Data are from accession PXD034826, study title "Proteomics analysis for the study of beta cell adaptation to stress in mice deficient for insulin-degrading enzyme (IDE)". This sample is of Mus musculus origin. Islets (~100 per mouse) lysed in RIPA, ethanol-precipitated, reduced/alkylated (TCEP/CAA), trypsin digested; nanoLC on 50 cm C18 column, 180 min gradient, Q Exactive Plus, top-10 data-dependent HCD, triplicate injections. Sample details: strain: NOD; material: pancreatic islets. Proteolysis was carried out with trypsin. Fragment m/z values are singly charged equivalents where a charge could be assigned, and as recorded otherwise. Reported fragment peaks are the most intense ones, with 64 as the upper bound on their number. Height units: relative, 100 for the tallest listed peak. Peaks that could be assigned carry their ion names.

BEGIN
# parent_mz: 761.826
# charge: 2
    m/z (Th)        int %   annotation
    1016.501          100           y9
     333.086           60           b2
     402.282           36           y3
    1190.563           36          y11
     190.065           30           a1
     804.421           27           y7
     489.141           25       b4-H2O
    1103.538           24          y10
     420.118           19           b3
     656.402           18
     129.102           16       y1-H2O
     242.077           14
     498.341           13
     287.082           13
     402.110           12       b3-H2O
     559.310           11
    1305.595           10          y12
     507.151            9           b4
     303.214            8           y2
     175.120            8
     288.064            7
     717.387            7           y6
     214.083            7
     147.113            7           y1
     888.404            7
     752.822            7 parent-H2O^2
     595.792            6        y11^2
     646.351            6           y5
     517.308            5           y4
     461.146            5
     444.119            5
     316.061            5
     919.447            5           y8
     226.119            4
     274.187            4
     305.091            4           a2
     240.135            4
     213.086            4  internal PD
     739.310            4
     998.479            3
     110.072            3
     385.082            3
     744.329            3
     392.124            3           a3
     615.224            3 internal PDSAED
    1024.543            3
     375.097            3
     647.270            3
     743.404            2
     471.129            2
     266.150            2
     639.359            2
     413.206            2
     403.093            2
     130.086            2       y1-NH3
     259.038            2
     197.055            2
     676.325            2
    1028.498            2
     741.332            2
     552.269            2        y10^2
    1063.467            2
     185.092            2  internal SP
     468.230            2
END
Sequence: (cam)-C(cam)DSSPDSAEDVRK
Match probability: 90%
Chemical formula: C58H95N19O27S | Calculated monoisotopic mass: 1521.6366 Da | Matched intensity: 73% | Protein match: Alpha-2-HS-glycoprotein (AHSG, P12763) | Protein positions: 132-144 | Measured neutral mass: 1521.637 Da